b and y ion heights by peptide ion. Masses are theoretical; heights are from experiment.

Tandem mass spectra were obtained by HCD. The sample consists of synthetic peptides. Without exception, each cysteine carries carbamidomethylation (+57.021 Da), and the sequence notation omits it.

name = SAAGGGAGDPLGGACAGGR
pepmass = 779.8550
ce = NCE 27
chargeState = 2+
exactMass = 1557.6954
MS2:
mz 159.076 abund 6 [b2],
mz 175.119 abund 3 [y1],
mz 230.114 abund 4 [b3],
mz 232.140 abund 2 [y2],
mz 287.135 abund 4 [b4],
mz 289.162 abund 8 [y3],
mz 344.156 abund 4 [b5],
mz 360.199 abund 4 [y4],
mz 401.178 abund 6 [b6],
mz 458.227 abund 10 [y10 2+],
mz 472.215 abund 9 [b7],
mz 515.740 abund 1 [y11 2+],
mz 520.230 abund 8 [y5],
mz 529.237 abund 3 [b8],
mz 579.770 abund 2 [y13 2+],
mz 591.267 abund 4 [y6],
mz 608.280 abund 6 [y14 2+],
mz 636.791 abund 9 [y15 2+],
mz 644.263 abund 27 [b9],
mz 648.288 abund 11 [y7],
mz 665.302 abund 15 [y16 2+],
mz 700.820 abund 17 [y17 2+],
mz 705.310 abund 37 [y8],
mz 736.339 abund 2 [y18 2+],
mz 818.394 abund 5 [y9],
mz 854.400 abund 5 [b11],
mz 911.422 abund 2 [b12],
mz 915.447 abund 100 [y10],
mz 1030.474 abund 12 [y11],
mz 1039.480 abund 1 [b14],
mz 1087.495 abund 34 [y12],
mz 1158.532 abund 9 [y13],
mz 1215.553 abund 8 [y14],
mz 1272.575 abund 6 [y15],
mz 1329.596 abund 5 [y16]
//

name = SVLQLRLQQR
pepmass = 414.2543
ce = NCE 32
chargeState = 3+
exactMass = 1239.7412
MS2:
mz 175.119 abund 5 [y1],
mz 187.108 abund 7 [b2],
mz 300.192 abund 1 [b3],
mz 303.178 abund 1 [y2],
mz 350.714 abund 1 [y5 2+],
mz 407.256 abund 8 [y6 2+],
mz 431.236 abund 2 [y3],
mz 471.286 abund 19 [y7 2+],
mz 527.828 abund 100 [y8 2+],
mz 533.822 abund 1 [b9 2+],
mz 544.320 abund 3 [y4],
mz 577.362 abund 4 [y9 2+],
mz 700.421 abund 1 [y5],
mz 813.505 abund 1 [y6]
//

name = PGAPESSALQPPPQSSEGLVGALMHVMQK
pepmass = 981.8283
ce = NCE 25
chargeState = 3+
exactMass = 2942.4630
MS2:
mz 147.113 abund 12 [y1],
mz 226.119 abund 8 [b3],
mz 275.171 abund 4 [y2],
mz 406.212 abund 6 [y3],
mz 452.214 abund 6 [b5],
mz 505.280 abund 4 [y4],
mz 539.246 abund 4 [b6],
mz 557.299 abund 5 [y10 2+],
mz 626.278 abund 5 [b7],
mz 642.339 abund 9 [y5],
mz 642.352 abund 9 [y12 2+],
mz 697.315 abund 8 [b8],
mz 773.380 abund 5 [y6],
mz 810.399 abund 15 [b9],
mz 886.464 abund 9 [y7],
mz 906.461 abund 11 [y17 2+],
mz 938.458 abund 100 [b10],
mz 954.987 abund 13 [y18 2+],
mz 1003.514 abund 99 [y19 2+],
mz 1014.522 abund 24 [y9],
mz 1035.510 abund 8 [b11],
mz 1067.543 abund 6 [y20 2+],
mz 1113.591 abund 11 [y10]
//

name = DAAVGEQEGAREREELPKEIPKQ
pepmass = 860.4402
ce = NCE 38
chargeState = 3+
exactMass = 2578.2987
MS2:
mz 147.076 abund 41 [y1],
mz 187.071 abund 100 [b2],
mz 258.108 abund 99 [b3],
mz 275.171 abund 52 [y2],
mz 357.177 abund 9 [b4],
mz 372.224 abund 80 [y3],
mz 414.198 abund 7 [b5],
mz 485.308 abund 7 [y4],
mz 543.241 abund 5 [b6],
mz 671.299 abund 3 [b7],
mz 685.326 abund 7 [b13 2+],
mz 749.848 abund 8 [b14 2+],
mz 814.369 abund 38 [b15 2+],
mz 839.499 abund 3 [y7],
mz 870.911 abund 18 [b16 2+],
mz 919.437 abund 11 [b17 2+],
mz 983.485 abund 57 [b18 2+],
mz 1048.006 abund 90 [b19 2+],
mz 1084.502 abund 4 [b11],
mz 1104.548 abund 9 [b20 2+],
mz 1112.072 abund 6 [y19 2+],
mz 1161.606 abund 6 [y20 2+],
mz 1217.122 abund 2 [b22 2+]
//

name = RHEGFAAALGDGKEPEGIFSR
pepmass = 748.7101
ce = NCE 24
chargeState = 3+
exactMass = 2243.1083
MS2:
mz 175.119 abund 11 [y1],
mz 262.151 abund 4 [y2],
mz 385.191 abund 12 [b7 2+],
mz 403.214 abund 5 [y7 2+],
mz 409.219 abund 6 [y3],
mz 420.709 abund 20 [b8 2+],
mz 505.762 abund 6 [b10 2+],
mz 531.783 abund 7 [y9 2+],
mz 560.293 abund 38 [y10 2+],
mz 563.275 abund 5 [b11 2+],
mz 579.325 abund 11 [y5],
mz 591.786 abund 6 [b12 2+],
mz 646.318 abund 12 [y12 2+],
mz 655.834 abund 34 [b13 2+],
mz 702.859 abund 7 [y13 2+],
mz 720.355 abund 100 [b14 2+],
mz 769.374 abund 8 [b7],
mz 805.420 abund 86 [y7],
mz 833.403 abund 7 [b16 2+],
mz 840.411 abund 22 [b8],
mz 911.460 abund 5 [y18 2+],
mz 918.455 abund 8 [b18 2+],
mz 934.463 abund 35 [y8],
mz 953.495 abund 10 [b9],
mz 1010.517 abund 8 [b10],
mz 1035.506 abund 6 [b20 2+],
mz 1044.511 abund 7 [y20 2+],
mz 1119.579 abund 9 [y10],
mz 1125.544 abund 22 [b11],
mz 1182.565 abund 7 [b12],
mz 1234.606 abund 4 [y11],
mz 1291.628 abund 9 [y12]
//